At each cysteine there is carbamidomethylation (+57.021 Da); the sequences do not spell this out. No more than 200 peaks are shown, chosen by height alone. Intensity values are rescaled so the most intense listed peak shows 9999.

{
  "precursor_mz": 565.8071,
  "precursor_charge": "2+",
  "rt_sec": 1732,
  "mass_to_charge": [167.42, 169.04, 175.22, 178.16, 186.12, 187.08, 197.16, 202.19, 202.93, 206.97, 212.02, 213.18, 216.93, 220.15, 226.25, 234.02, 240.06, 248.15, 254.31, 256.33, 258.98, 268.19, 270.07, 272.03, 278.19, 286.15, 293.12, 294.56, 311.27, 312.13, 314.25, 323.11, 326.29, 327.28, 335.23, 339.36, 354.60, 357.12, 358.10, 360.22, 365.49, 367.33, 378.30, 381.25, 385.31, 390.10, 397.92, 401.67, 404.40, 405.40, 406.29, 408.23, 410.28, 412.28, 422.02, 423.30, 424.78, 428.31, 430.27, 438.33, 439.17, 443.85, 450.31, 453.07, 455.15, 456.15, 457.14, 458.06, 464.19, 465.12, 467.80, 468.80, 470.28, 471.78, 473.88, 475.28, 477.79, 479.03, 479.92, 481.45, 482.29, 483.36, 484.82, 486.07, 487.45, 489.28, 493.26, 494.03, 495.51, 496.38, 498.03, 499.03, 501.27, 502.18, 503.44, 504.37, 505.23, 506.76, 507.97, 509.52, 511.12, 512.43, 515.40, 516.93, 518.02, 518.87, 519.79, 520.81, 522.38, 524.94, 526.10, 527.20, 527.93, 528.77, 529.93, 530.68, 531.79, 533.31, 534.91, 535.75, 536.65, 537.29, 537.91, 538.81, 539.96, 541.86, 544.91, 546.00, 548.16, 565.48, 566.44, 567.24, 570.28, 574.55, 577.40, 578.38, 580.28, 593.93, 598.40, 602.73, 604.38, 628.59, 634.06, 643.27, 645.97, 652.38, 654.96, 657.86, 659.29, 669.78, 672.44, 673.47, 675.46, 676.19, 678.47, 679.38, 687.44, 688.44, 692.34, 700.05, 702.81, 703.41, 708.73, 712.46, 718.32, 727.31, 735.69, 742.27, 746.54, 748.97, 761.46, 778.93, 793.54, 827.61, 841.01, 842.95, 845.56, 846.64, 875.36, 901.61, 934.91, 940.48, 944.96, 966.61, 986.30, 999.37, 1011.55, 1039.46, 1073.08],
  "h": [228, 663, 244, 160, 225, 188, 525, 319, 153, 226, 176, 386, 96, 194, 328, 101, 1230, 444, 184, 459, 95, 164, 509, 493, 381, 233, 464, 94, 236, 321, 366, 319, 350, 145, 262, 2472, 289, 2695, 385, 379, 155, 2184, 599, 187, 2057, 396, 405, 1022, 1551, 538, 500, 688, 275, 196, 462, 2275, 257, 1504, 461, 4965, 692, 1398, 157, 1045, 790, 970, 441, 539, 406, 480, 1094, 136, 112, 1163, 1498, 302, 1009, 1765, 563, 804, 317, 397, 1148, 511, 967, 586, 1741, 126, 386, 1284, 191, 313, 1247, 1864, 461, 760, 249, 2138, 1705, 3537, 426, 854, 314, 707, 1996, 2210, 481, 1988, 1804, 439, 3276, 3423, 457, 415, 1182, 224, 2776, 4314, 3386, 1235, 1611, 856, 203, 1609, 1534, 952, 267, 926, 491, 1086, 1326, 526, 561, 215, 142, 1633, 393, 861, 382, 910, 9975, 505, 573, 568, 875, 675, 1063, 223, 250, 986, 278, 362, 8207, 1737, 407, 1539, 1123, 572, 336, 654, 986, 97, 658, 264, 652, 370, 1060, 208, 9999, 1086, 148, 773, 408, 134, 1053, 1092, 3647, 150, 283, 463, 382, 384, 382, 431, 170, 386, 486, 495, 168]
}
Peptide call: unidentified

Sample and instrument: The protease here was trypsin. MS used: LTQ Orbitrap Elite. MS2 resolution: low (0.5 m/z tolerance).